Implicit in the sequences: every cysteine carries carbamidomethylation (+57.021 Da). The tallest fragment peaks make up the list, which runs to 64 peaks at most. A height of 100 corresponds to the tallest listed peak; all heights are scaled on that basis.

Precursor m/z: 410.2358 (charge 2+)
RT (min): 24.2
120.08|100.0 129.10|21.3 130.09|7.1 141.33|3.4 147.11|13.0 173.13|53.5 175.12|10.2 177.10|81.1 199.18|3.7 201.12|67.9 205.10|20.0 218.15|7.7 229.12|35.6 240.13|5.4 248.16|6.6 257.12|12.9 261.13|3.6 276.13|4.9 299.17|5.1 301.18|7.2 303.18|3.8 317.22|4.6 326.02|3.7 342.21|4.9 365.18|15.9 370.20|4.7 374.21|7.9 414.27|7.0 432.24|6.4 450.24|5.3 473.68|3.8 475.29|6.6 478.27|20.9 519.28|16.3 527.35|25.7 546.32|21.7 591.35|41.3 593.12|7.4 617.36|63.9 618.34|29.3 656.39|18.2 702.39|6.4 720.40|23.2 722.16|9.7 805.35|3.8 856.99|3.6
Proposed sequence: VEILM[Oxidation]AK (confidence 0.99)
Elemental formula: C36H66N8O11S | Theoretical neutral mass: 818.4572 Da | Share of listed intensity explained: 39% | Measured neutral mass: 818.457 Da | Order taken from the database: none
Marked peaks: 147.11 (y1 +K), 218.15 (y2 +A), 365.18 (y3 +M[Oxidation]), 478.27 (y4 +L), 591.35 (y5 +I), 720.40 (y6 +E), 229.12 (b2 +VE), 129.10 (y1-H2O), 130.09 (y1-NH3), 301.18 (y3-CH4SO), 414.27 (y4-CH4SO), 527.35 (y5-CH4SO), 656.39 (y6-CH4SO), 702.39 (y6-H2O), 201.12 (a2), 374.21 (int ILM[Oxidation])

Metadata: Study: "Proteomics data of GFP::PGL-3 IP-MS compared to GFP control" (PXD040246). The sample was prepared from Caenorhabditis elegans. Sample conditions: material: embryos; treatment: heat stress (26 °C); extract: GFP-Trap immunoprecipitation. Enzyme: trypsin. The peptide ions were fragmented by HCD; the mass spectrometer was Orbitrap Exploris 480.